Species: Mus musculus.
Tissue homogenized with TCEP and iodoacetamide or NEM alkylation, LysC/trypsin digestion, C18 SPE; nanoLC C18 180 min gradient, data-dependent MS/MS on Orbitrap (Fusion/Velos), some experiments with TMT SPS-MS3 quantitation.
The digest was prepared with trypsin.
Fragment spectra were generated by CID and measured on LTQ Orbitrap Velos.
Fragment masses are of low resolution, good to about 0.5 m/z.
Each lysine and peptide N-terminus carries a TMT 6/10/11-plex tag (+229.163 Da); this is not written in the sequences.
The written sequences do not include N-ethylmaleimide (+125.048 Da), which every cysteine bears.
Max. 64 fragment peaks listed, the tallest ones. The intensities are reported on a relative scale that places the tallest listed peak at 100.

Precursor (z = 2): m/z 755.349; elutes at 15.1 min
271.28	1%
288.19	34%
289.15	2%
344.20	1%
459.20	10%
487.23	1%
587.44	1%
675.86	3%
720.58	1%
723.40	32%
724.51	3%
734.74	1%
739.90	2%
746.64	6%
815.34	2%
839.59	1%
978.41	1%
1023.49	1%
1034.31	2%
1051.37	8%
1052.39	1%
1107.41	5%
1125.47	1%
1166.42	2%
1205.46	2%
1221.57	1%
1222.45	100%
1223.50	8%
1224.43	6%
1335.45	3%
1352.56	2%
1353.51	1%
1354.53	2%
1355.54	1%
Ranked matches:
  NDQCYEDIR [99%]
Mods: only the fixed ones
Formula: C60[13C]4H97N16[15N]O23S
Calculated monoisotopic mass: 1508.6768 Da
Explained intensity: 71%
Protein match: Coronin-1B (Coro1b, Q9WUM3)
Order taken from the database: Q3-C4
Ion assignments: y2 = 288.19, b1 = 344.20, b2 = 459.20, b4 = 815.34, b5 = 978.41, y7-NH3 = 1034.31, y7 = 1051.37, y7 isotope = 1052.39, b6 = 1107.41, b7-NH3 = 1205.46, b7 = 1222.45, b7 isotope = 1223.50, b8 = 1335.45